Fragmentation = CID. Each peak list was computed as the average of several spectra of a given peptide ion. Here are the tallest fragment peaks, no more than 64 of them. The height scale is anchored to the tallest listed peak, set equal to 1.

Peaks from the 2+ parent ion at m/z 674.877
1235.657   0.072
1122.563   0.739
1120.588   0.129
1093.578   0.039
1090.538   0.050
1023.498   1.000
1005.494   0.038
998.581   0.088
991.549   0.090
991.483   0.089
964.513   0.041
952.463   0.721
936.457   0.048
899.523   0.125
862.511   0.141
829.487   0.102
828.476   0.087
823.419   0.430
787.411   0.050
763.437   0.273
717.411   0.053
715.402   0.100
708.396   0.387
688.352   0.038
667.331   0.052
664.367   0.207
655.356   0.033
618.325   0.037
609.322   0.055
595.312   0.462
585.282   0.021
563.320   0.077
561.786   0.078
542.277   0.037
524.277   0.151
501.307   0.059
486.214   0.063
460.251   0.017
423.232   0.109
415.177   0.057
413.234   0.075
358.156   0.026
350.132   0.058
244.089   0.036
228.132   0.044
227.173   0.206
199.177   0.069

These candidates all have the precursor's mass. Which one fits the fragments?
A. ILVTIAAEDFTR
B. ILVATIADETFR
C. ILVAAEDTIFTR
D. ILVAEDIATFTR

D, namely ILVAEDIATFTR. Matches (b and y ions) = 8 for A, 9 for B, 8 for C and 12 for D.

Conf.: 0.99
Explained peaks: 199.177 [a2], 227.173 [b2], 358.156 [int EDI], 413.234 [int LVAE], 415.177 [int VAED], 423.232 [y3], 524.277 [y4], 561.786 [y10++], 595.312 [y5], 609.322 [y11-H2O++], 618.325 [y11++], 708.396 [y6], 823.419 [y7], 952.463 [y8], 1005.494 [y9-H2O], 1023.498 [y9], 1122.563 [y10], 1235.657 [y11]